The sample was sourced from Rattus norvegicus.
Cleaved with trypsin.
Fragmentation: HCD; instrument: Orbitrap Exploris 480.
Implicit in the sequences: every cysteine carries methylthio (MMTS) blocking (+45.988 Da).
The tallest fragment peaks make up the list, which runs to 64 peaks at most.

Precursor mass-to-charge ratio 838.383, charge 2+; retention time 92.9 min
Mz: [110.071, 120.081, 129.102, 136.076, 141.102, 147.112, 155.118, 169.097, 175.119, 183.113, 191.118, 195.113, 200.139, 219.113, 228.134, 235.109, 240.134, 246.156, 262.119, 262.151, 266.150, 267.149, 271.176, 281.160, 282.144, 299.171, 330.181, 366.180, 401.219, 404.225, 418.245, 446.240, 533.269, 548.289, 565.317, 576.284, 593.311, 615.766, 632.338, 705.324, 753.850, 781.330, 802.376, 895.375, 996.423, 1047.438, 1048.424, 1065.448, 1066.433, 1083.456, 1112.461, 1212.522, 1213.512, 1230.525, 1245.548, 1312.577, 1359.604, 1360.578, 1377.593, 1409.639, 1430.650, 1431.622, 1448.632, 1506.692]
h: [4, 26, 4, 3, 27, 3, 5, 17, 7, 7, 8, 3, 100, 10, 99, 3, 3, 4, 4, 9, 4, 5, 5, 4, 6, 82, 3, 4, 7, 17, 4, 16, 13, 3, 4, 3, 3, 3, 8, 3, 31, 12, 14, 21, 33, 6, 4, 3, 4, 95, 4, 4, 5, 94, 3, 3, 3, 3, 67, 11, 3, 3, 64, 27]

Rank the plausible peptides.
NIAFFSTNCVEGTAR - firm, 99%

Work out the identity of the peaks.
- 175.12: y1
- 246.16: y2
- 404.23: y4
- 533.27: y5
- 632.34: y6
- 781.33: y7
- 895.38: y8
- 996.42: y9
- 1083.46: y10
- 1230.53: y11
- 615.77: y11++
- 1377.59: y12
- 1448.63: y13
- 228.13: b2
- 299.17: b3
- 446.24: b4
- 593.31: b5
- 330.18: y3-NH3
- 1065.45: y10-H2O
- 1066.43: y10-NH3
- 1212.52: y11-H2O
- 1360.58: y12-NH3
- 281.16: b3-H2O
- 282.14: b3-NH3
- 576.28: b5-NH3
- 200.14: a2
- 271.18: a3
- 418.25: a4
- 565.32: a5
- 191.12: internal AF-CO
- 219.11: internal AF
- 235.11: internal FS
- 366.18: internal AFF
- 120.08: immonium F

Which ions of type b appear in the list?
b2, b3, b4 and b5.

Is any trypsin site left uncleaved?
No, none.